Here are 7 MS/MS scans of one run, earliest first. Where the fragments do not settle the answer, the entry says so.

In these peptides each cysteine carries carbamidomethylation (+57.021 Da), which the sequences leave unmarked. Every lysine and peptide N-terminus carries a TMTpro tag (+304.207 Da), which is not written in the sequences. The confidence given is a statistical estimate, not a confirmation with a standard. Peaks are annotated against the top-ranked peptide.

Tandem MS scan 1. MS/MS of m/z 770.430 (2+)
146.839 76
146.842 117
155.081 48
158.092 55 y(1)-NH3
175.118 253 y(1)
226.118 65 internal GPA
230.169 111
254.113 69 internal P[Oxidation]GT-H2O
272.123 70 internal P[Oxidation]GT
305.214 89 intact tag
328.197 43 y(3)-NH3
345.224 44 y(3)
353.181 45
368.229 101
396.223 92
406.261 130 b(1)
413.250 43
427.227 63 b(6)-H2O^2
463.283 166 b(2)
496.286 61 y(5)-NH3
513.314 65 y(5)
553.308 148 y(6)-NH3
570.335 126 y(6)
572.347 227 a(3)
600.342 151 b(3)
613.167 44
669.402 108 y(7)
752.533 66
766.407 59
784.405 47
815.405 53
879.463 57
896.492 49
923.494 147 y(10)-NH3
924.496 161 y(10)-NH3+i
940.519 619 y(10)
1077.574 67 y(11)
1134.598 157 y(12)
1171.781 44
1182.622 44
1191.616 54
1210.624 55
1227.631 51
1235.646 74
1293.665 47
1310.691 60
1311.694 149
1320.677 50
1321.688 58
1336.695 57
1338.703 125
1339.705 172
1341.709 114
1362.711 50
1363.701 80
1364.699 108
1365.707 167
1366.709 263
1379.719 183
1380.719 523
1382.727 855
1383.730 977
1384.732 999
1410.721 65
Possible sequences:
1) TGHP[Oxidation]GTVGPAGIR [0.70]

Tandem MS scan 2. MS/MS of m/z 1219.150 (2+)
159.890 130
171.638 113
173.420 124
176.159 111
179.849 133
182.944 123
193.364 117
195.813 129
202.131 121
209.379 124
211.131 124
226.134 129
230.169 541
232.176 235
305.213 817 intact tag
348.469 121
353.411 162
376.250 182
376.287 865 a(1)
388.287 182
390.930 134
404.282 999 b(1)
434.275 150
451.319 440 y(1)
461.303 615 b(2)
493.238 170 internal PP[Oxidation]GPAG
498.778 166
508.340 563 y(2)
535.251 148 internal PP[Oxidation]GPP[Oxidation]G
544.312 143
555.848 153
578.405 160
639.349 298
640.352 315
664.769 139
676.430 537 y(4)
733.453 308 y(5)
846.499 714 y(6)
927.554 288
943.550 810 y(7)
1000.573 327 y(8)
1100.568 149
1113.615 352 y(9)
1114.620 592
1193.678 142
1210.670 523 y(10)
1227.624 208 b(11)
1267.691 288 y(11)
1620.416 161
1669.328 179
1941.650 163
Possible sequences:
1) VGP[Oxidation]P[Oxidation]GPSGNAGPP[Oxidation]GPP[Oxidation]GPAGK [0.35]
2) VGPP[Oxidation]GP[Oxidation]SGNAGPP[Oxidation]GPP[Oxidation]GPAGK [0.35]
The doubt is over which residue is modified.

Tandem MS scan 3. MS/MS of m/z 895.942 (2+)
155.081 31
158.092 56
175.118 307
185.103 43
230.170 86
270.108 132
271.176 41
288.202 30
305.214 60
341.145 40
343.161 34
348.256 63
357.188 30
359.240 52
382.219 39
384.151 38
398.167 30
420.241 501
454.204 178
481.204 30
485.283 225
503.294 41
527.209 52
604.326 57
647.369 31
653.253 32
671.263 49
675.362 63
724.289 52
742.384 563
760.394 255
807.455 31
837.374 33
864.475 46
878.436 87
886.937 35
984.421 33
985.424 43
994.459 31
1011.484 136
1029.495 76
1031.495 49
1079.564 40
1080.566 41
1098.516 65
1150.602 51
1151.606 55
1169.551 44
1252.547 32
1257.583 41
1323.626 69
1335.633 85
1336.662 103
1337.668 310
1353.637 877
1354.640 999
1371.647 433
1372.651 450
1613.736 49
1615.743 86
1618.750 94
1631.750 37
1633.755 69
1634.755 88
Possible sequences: unknown

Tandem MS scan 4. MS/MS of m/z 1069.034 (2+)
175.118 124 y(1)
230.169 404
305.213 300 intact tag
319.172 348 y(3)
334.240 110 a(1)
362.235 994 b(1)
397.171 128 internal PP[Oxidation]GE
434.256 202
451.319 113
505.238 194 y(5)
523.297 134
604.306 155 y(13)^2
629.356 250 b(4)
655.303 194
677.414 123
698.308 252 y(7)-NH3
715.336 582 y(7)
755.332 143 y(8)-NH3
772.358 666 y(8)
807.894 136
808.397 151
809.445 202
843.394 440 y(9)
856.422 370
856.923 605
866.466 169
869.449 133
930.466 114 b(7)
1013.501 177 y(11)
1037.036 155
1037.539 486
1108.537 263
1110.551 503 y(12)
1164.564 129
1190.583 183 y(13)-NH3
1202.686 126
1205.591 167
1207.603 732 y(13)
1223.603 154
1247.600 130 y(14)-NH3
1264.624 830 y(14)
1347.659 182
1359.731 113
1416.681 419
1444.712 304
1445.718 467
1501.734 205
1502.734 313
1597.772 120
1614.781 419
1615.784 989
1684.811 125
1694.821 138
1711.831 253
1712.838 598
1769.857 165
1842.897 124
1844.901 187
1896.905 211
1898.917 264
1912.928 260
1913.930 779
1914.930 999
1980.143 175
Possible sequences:
1) GPP[Oxidation]GP[Oxidation]MGPPGLAGPP[Oxidation]GESGR [0.35]
2) GPP[Oxidation]GPM[Oxidation]GPPGLAGPP[Oxidation]GESGR [0.30]
The doubt is over which residue is modified.

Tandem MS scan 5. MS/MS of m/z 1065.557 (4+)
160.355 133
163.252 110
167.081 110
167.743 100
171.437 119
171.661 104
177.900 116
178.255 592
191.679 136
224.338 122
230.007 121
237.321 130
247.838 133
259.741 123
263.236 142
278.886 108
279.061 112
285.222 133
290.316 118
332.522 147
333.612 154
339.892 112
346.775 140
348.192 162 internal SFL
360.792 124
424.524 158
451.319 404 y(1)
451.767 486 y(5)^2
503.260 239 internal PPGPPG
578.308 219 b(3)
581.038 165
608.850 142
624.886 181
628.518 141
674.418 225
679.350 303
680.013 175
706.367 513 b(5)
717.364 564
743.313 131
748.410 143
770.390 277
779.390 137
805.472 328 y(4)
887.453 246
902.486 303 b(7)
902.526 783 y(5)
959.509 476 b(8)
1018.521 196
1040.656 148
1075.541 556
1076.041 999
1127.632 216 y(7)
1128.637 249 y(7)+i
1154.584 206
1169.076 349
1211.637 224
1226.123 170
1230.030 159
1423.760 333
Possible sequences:
1) TGDAGPVGPPGPPGPPGPPGPPSAGFDFSFLPQPPQEK selected as M+3 [0.60]

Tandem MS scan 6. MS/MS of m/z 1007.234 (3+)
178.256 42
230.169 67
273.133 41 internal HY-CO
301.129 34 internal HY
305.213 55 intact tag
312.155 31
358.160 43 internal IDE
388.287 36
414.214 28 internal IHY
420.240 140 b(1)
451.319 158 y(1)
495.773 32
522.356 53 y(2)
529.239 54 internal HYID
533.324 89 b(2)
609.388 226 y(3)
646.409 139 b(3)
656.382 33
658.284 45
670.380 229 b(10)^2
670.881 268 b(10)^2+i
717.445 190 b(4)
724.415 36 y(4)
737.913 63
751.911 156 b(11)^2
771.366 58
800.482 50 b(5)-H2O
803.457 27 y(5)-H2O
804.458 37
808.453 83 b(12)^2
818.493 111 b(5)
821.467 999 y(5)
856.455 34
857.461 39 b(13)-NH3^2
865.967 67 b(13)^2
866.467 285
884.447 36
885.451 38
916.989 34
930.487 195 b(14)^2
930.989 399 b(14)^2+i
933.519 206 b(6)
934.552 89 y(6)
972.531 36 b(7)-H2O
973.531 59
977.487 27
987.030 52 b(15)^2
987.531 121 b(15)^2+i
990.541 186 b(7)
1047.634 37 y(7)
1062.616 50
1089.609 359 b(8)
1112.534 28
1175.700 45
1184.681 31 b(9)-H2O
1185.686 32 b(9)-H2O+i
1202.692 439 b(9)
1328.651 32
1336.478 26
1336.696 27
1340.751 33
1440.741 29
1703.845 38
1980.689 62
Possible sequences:
1) DILATN[Deamidated]GVIHYIDELLIPDSAK [0.99]
Organism: Homo sapiens

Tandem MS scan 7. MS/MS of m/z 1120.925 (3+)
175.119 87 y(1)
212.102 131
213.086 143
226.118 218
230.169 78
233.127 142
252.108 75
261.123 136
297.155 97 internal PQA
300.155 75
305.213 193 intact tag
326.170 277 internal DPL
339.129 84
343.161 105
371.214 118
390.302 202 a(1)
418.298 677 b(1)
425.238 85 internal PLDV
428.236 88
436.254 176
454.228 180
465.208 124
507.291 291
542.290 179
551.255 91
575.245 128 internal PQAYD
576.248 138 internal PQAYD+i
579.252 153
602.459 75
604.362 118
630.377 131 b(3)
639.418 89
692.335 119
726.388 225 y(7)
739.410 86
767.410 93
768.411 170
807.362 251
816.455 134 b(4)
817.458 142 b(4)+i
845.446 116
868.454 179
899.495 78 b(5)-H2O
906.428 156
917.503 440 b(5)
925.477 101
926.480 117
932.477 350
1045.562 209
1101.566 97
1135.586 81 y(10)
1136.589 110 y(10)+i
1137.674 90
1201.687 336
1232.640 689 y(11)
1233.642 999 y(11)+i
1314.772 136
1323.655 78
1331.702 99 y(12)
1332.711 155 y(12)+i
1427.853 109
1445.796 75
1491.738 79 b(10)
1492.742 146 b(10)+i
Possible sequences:
1) IPDWTPQAYDPLDVLVPYFVPNTPAAR selected as M+1 [0.90]
Organism: Homo sapiens

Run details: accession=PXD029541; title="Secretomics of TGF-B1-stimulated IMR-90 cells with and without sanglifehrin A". Species sampled: Homo sapiens. The study asks whether the natural product sanglifehrin A, which targets the collagen chaperone cyclophilin B, reduces collagen secretion by activated myofibroblasts. The secreted proteins of TGF-beta1-stimulated IMR-90 lung fibroblasts, with and without sanglifehrin A, were profiled by TMT-labelled quantitative proteomics. Each run holds a fraction of one multiplexed pool. Conditions of this sample: strain: IMR-90; material: lung fibroblast culture supernatant (secretome); method: TMT multiplexed, Orbitrap Fusion Lumos; extract: tryptic peptides. The peptides result from digestion with trypsin.